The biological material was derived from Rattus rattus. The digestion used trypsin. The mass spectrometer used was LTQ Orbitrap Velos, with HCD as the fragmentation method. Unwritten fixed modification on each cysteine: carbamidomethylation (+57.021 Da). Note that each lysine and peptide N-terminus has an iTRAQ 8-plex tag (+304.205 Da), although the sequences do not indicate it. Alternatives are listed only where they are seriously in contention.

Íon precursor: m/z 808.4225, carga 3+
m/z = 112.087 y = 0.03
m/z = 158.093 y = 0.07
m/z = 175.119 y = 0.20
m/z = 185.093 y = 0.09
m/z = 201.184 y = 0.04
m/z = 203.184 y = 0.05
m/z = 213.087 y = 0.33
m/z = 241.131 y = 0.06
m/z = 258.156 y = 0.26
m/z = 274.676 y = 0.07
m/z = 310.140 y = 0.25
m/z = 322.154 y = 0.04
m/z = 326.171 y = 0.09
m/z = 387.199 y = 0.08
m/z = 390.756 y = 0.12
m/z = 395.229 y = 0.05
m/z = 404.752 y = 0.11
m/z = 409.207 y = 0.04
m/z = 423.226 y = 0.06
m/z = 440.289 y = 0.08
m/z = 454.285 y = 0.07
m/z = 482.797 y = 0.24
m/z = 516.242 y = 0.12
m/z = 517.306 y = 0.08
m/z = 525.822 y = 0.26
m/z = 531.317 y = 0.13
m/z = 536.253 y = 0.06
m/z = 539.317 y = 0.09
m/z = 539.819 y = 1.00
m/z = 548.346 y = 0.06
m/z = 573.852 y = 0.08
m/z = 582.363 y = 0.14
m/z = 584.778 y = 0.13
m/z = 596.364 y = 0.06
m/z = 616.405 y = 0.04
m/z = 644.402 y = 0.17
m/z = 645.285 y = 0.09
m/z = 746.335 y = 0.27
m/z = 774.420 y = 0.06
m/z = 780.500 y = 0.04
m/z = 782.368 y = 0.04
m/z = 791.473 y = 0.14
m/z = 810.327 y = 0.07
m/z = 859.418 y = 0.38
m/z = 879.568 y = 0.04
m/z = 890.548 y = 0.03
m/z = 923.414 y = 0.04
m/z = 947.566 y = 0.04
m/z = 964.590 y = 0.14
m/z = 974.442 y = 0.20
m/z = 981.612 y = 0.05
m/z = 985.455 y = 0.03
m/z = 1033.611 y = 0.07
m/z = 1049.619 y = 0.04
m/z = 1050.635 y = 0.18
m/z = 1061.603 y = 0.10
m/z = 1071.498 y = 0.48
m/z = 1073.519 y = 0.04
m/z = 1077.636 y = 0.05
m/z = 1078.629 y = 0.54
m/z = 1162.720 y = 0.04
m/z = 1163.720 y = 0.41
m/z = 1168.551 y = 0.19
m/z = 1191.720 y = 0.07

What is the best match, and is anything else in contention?
1) SRLFVGNLPPDITEEEM[Oxidation]R, near certain

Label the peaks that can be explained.
112.09 imm. R-NH3; 158.09 y1-NH3; 175.12 y1; 258.16 y2-CH4SO; 274.68 b2²⁺; 310.14 internal PPD; 322.15 y2; 326.17 internal PDI; 387.20 y3-CH4SO; 404.75 b4²⁺; 423.23 internal LPPD; 454.29 b5²⁺; 482.80 b6²⁺; 516.24 y4-CH4SO; 531.32 b2-NH3; 539.82 b7²⁺; 548.35 b2; 596.36 b8²⁺; 644.40 b3-NH3; 645.29 y5-CH4SO; 746.34 y6-CH4SO; 791.47 b4-NH3; 810.33 y6; 859.42 y7-CH4SO; 890.55 b5-NH3; 923.41 y7; 947.57 b6-NH3; 964.59 b6; 974.44 y8-CH4SO; 1050.64 a7; 1061.60 b7-NH3; 1071.50 y9-CH4SO; 1078.63 b7; 1163.72 a8; 1168.55 y10-CH4SO; 1191.72 b8

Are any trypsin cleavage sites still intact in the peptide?
1 left uncut: after R2.